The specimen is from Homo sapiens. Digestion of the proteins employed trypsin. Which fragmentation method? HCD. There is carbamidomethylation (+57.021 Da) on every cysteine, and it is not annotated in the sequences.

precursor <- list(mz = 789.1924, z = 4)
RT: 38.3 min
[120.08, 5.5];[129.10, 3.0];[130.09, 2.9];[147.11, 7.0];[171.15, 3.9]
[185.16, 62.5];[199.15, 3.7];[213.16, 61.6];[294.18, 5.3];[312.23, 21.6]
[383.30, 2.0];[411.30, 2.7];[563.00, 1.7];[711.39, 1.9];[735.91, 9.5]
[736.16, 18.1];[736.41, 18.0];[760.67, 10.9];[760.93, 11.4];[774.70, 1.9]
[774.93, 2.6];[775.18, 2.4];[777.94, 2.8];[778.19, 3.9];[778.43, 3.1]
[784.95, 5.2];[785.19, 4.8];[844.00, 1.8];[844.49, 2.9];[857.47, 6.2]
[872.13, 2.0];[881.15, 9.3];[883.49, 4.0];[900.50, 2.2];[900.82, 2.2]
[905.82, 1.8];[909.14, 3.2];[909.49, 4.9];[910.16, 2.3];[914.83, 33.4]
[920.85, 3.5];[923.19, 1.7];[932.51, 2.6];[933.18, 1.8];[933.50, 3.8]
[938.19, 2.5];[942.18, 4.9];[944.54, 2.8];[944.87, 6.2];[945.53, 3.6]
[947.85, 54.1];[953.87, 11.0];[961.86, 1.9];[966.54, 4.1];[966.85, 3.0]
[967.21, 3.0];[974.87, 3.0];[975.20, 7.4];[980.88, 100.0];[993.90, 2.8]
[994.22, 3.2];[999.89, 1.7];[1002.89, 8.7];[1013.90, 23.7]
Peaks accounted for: imm. F 120.08, y1-H2O 129.10, y1-NH3 130.09, y1 147.11, internal VV-CO 171.15, a2 185.16, internal VV 199.15, b2 213.16, y2 294.18, b3 312.23, a4 383.30, b4 411.30, y14+++ 563.00, y26++++ 735.91, y26++++ isotope 736.16, y26++++ 2nd isotope 736.41, y27++++ 760.67, y27++++ isotope 760.93, y14++ 844.00, y14++ isotope 844.49, y22+++ 857.47, y23+++ 881.15, y24+++ 914.83, b25+++ 920.85, y25+++ 947.85, b26+++ 953.87, y26+++ 980.88, b27+++ 1002.89, y27+++ 1013.90
Best match: IVVVTAGVRQQEGESRLNLVQRNVNVFK at M+1
Certainty: very low, 15%
Other possibilities: IVVVTAGVRQQEGESRLNLVQRN(deam)VNVFK, very low, 15%; IVVVTAGVRQ(deam)QEGESRLNLVQRNVNVFK, very low, 15%; IVVVTAGVRQQ(deam)EGESRLNLVQRNVNVFK, very low, 10%
Neutral mass: 3152.740 Da (M+1 peak)